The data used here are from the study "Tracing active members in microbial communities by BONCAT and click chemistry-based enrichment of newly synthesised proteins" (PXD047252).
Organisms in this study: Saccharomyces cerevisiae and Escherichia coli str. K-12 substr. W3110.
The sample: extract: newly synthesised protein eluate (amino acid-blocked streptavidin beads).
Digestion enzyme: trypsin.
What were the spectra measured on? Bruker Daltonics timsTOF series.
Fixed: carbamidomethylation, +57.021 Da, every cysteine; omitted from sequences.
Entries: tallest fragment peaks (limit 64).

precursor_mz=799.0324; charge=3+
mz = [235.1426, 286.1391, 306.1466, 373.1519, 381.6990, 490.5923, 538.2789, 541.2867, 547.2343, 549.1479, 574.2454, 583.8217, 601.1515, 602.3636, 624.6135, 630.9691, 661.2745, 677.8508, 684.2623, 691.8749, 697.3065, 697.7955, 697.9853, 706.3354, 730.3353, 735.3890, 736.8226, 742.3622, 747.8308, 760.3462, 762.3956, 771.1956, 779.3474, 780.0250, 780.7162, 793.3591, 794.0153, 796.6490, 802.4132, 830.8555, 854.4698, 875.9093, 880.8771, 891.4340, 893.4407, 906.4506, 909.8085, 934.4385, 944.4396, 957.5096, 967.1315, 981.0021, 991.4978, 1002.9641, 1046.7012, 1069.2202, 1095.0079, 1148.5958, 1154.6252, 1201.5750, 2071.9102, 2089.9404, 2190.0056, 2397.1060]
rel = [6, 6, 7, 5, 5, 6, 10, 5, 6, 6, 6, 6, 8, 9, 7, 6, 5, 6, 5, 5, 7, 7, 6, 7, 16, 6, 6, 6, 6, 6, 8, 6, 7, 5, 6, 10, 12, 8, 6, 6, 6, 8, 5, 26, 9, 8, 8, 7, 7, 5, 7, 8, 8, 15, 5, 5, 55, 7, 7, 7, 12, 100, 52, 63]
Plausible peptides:
- (+43.01)-YVSDSFRDCFALECEAVKR	speculative
Neutral mass: 2394.075 Da
Fragment ions: 306.1466: b2; 381.6990: y6^2; 538.2789: y9^2; 602.3636: y5; 762.3956: y6; 793.3591: prec-NH3^3; 891.4340: y7; 944.4396: y15^2; 1095.0079: y18^2; 2071.9102: y17-H2O; 2089.9404: y17